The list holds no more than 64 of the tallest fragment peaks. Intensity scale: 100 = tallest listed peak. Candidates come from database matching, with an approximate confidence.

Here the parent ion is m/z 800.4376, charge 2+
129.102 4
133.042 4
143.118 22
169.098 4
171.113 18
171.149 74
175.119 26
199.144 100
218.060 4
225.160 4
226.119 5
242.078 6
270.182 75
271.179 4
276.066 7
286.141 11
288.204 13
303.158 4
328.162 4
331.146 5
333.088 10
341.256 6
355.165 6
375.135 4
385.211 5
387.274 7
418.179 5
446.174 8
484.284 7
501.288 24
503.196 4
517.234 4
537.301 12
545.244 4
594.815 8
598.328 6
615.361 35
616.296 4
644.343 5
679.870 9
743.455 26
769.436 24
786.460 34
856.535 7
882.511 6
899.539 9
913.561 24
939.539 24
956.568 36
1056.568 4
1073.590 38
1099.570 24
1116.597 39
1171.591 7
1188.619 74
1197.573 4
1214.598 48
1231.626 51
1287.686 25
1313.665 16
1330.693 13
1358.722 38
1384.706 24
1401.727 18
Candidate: unassigned

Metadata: The biological source of the sample is Mus musculus. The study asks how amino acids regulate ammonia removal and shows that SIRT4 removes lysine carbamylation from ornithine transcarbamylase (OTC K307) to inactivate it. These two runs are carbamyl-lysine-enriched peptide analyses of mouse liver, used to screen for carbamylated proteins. Sample conditions: material: liver; extract: carbamyl-lysine peptide immunoenrichment. Proteins were proteolysed with trypsin. Setup: Orbitrap Fusion Lumos, HCD.